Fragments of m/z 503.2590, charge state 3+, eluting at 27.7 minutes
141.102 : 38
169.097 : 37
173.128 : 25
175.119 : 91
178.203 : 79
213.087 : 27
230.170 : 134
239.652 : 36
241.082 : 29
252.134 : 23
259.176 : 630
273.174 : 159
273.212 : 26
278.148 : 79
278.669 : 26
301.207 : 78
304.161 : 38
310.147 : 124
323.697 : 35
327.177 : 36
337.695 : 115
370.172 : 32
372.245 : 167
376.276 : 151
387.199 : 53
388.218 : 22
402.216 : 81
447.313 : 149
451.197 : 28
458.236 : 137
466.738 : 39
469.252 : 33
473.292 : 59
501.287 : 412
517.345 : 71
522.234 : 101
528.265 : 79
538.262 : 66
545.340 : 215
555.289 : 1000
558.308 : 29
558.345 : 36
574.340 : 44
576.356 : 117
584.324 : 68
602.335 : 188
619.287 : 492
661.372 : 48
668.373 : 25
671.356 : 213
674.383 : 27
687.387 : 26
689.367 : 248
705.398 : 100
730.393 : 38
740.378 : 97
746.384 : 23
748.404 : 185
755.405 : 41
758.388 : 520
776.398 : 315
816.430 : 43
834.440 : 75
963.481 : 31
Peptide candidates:
1. [TMT6plex]-AAETSSIPAM[Oxidation]ER: 99%
Mods: a TMT 6/10/11-plex tag on the N-terminus and oxidation on M10
Calculated mass: 1506.7551 Da
Precursor error: +0.0 ppm
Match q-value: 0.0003
From protein: Acyl-CoA dehydrogenase family member 10 (Acad10, Q8K370)
Measured neutral mass: 1506.755 Da
Peak identities:
- int(PA-CO), 141.102
- int(PA), 169.097
- y1, 175.119
- cleaved tag, 230.170
- a1, 273.212
- y5-CH4SO++, 278.148
- b1, 301.207
- y2, 304.161
- y5++, 310.147
- b2, 372.245
- y3-CH4SO, 387.199
- y3, 451.197
- y4-CH4SO, 458.236
- a3, 473.292
- b3, 501.287
- y4, 522.234
- y5-CH4SO, 555.289
- a4, 574.340
- b4-H2O, 584.324
- b4, 602.335
- y5, 619.287
- a5, 661.372
- y6-CH4SO, 668.373
- b5-H2O, 671.356
- b5, 689.367
- a6, 748.404
- y7-CH4SO, 755.405
- b6-H2O, 758.388
- b6, 776.398

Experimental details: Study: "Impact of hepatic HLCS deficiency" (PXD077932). Sample: Mus musculus. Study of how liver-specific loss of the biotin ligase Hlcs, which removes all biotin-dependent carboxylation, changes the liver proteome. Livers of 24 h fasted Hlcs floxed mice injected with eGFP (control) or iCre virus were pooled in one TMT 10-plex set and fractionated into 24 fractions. Cleavage enzyme: trypsin. Data were collected with HCD fragmentation on Orbitrap Fusion Lumos.